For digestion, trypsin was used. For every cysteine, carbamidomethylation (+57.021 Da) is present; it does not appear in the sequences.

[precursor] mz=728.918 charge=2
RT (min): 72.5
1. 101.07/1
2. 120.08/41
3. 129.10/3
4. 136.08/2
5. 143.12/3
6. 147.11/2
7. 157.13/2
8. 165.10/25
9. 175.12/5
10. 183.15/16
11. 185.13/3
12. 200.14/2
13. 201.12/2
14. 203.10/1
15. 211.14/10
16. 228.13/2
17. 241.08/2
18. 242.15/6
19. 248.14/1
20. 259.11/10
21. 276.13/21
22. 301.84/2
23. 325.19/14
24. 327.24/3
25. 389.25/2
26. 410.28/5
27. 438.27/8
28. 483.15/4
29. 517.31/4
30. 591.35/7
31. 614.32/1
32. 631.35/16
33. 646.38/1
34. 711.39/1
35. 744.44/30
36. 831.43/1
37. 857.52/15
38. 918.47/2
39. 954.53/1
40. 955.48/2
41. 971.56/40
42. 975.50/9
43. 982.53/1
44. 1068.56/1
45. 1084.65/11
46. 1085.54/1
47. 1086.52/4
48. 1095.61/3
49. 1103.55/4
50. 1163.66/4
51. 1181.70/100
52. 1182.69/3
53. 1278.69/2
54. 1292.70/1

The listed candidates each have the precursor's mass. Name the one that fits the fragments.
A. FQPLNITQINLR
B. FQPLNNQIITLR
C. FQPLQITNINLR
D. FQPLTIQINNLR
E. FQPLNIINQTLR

E (FQPLNIINQTLR). b and y ion matches: 8 for A, 9 for B, 7 for C, 6 for D and 11 for E.

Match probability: 99%
Ions assigned: 101.07 (Q immonium), 120.08 (F immonium), 175.12 (y1), 183.15 (int PL-CO), 200.14 (int LN-CO), 211.14 (int PL), 228.13 (int LN), 248.14 (a2), 259.11 (b2-NH3), 276.13 (b2), 325.19 (int PLN), 389.25 (y3), 438.27 (int PLNI), 517.31 (y4), 591.35 (y10^2), 631.35 (y5), 646.38 (y11-H2O^2), 744.44 (y6), 857.52 (y7), 954.53 (y8-NH3), 971.56 (y8), 1084.65 (y9), 1181.70 (y10)